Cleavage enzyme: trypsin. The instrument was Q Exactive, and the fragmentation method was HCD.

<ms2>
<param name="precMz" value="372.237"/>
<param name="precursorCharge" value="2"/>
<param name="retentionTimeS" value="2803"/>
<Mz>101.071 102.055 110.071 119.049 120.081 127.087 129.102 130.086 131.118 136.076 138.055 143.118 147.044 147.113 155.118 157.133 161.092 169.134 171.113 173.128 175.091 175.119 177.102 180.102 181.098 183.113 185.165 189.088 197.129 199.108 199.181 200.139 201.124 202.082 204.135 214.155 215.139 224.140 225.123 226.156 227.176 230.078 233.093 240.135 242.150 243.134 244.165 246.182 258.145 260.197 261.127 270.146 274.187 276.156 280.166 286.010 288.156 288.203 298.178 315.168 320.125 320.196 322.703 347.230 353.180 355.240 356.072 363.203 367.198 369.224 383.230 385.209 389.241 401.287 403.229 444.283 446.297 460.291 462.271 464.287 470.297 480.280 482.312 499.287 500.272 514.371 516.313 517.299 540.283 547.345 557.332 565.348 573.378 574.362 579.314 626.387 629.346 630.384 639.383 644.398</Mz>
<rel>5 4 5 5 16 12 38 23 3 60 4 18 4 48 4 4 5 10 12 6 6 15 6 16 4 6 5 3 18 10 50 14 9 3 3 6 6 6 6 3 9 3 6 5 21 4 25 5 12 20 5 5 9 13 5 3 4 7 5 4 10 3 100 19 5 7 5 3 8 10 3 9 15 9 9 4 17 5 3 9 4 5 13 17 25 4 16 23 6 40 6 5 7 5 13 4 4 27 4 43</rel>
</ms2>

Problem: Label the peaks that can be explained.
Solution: 147.113 is y1 +K, 260.197 is y2 +L, 347.230 is y3 +S, 446.297 is y4 +V, 547.345 is y5 +T, 644.398 is y6 +P, 322.703 is y6 2+, 197.129 is b2 +VP, 298.178 is b3 +T, 129.102 is y1-H2O, 130.086 is y1-NH3, 215.139 is y4-NH3 2+, 626.387 is y6-H2O, 280.166 is b3-H2O, 169.134 is a2, 270.146 is internal TVS-H2O, 288.156 is internal TVS, 385.209 is internal PTVS

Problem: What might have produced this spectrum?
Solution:
* VPTVSLK | 98%

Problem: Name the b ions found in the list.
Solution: b2 and b3.

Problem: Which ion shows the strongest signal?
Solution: The ion at m/z 322.703 is y6 2+, corresponding to the last 6 residues (PTVSLK), charge 2+.

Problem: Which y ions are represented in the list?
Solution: y1, y2, y3, y4, y5 and y6.

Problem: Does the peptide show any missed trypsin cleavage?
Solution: No missed sites.